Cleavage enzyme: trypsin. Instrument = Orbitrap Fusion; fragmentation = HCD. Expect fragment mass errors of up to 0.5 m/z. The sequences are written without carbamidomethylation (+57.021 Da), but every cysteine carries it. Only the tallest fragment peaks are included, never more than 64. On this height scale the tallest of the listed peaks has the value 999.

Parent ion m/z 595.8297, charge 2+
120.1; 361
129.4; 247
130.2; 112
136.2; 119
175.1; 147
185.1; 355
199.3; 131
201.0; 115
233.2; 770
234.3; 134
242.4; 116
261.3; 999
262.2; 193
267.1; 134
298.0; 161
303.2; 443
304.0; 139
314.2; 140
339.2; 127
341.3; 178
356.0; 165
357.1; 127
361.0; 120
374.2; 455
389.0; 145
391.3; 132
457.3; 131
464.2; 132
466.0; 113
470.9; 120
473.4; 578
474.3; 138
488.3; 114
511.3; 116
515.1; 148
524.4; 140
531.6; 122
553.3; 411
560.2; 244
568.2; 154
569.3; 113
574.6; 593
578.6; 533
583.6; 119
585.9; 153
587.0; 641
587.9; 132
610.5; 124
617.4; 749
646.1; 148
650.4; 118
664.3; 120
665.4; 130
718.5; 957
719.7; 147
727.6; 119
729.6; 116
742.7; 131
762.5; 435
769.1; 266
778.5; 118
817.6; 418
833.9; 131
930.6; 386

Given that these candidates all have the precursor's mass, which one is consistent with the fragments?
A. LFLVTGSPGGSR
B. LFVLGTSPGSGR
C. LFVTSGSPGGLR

The answer is A. The b and y ions that match come to 11 for A, 7 for B and 5 for C.

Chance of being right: 0.99
What each peak is: 175.1 [y(1)] | 262.2 [y(2)] | 617.4 [y(7)] | 817.6 [y(9)] | 930.6 [y(10)] | 466.0 [y(10)²⁺] | 261.3 [b(2)] | 374.2 [b(3)] | 574.6 [b(5)] | 233.2 [a(2)] | 473.4 [y(5) or b(4)] | 718.5 [y(8) or b(7)] | 587.0 [prec-H2O²⁺] | 120.1 [Imm-F]